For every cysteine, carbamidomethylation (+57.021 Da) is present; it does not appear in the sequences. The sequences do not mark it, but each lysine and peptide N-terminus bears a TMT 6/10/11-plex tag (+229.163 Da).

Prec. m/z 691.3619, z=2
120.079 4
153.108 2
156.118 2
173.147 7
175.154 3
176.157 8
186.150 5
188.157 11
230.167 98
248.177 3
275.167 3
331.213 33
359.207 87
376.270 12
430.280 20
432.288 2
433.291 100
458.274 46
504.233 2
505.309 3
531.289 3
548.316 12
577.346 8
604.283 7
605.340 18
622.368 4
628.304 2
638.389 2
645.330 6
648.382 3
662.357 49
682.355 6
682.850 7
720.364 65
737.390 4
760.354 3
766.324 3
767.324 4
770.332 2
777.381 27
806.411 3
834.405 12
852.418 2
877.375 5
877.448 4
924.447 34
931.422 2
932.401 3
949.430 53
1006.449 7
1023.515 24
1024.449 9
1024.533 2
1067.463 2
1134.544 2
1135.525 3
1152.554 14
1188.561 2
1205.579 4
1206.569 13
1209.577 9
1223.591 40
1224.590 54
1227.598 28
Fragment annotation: {"y1": 376.27, "y2": 433.29, "y3": 548.32, "y4": 662.36, "y5": 777.38, "y6": 924.45, "y7": 1023.52, "b1": 359.21, "b2": 458.27, "b3": 605.34, "b4": 720.36, "b5": 834.41, "b6": 949.43, "b7": 1006.45, "y3-NH3": 531.29, "y4-NH3": 645.33, "y5-NH3": 760.35, "b6-H2O": 931.42, "b6-NH3": 932.40, "a1": 331.21, "a2": 430.28, "a3": 577.35, "a5": 806.41, "prec-H2O++": 682.36, "prec-NH3++": 682.85, "immonium F": 120.08, "tag ion": 230.17}
Suggested sequence: EVFDNDGK
Confidence in the match: near certain
Alternatives: nothing close
Chemical formula: C55[13C]8H98N12[15N]2O20; Error: -14.4 ppm; Cleavages seen: 7 of 7; Protein match: Protein phosphatase 3 catalytic subunit alpha (Ppp3ca, P63328); Protein positions: 33-40

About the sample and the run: The sample was taken from Mus musculus. Conditions of this sample: run type: fraction series; material: striatum; mixed conditions: vehicle + L-dopa and sitagliptin + L-dopa; fraction: fraction 01. Protein cleavage by trypsin. Fragment spectra were generated by HCD and measured on Orbitrap Exploris 240.